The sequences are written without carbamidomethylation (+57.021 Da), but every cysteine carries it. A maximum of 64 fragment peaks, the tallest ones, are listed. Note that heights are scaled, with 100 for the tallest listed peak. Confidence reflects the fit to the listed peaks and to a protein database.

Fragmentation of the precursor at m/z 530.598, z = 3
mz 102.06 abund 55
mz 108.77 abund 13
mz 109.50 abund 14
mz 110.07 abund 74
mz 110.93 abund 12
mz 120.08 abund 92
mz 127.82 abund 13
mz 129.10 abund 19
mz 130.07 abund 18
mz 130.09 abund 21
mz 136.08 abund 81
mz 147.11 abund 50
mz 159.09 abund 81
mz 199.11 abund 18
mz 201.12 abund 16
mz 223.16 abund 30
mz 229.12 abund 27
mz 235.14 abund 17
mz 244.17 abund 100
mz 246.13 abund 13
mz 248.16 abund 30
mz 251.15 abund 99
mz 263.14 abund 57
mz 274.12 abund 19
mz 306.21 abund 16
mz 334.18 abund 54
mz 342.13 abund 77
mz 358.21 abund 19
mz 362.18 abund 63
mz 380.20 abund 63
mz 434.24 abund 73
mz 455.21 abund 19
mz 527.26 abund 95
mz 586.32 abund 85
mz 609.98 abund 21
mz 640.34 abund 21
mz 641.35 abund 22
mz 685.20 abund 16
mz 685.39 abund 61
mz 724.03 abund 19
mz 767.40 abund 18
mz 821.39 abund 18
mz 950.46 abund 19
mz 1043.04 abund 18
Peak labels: {"y1": 147.11, "y2": 248.16, "y3": 434.24, "y6": 821.39, "b2": 251.15, "b3": 380.20, "b4": 527.26, "b5": 640.34, "y1-H2O": 129.10, "y1-NH3": 130.09, "b3-H2O": 362.18, "a2": 223.16, "SW-CO internal": 246.13, "SW internal": 274.12, "imm. E": 102.06, "imm. H": 110.07, "imm. F": 120.08, "imm. W": 159.09}
Peptide: HLEFIENSWWTK - 0.99
Share of listed intensity explained: 52% | Cleavages seen: 8 of 11 | Source protein: Lysosomal cobalamin transport escort protein LMBD1 (LMBRD1, Q9NUN5) | Order not fixed by the main ion series: H1-L2, N7-W9

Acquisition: The sample comes from Homo sapiens. Sample details: material: prostate tissue, FFPE radical prostatectomy; extract: whole cell protein extract, FASP digest; method: super-SILAC spike-in, SAX fractionation, Q Exactive. Protein cleavage by trypsin. Which fragmentation method? HCD.